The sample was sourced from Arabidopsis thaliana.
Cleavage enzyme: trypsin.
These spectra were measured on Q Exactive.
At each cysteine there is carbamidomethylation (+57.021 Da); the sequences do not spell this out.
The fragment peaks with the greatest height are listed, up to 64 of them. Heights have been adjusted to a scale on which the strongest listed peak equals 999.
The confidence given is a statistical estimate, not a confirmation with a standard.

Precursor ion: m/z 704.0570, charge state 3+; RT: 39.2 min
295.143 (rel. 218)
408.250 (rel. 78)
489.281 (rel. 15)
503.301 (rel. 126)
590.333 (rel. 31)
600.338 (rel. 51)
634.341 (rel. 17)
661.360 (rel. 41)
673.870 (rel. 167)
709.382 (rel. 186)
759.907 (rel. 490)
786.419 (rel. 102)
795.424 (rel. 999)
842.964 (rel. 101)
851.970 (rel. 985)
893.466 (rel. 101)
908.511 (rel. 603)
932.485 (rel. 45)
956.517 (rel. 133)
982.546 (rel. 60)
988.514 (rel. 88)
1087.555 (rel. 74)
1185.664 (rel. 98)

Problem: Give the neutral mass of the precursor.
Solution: 2109.149 Da, found by subtracting 1.00728 from the m/z and multiplying the difference by 3.

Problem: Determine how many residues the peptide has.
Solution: The peptide has 19 residues.

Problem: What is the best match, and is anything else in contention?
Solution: FFIIATAFSRPQIDAIGSR
Assignment confidence: 99%

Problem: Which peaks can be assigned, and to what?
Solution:
m/z 795.424: y15^2
m/z 851.970: y16^2
m/z 908.511: y17^2
m/z 759.907: y14^2
m/z 295.143: b2
m/z 709.382: y13^2
m/z 673.870: y12^2
m/z 956.517: y9
m/z 503.301: y5
m/z 786.419: y15-H2O^2
m/z 842.964: y16-H2O^2
m/z 600.338: y11^2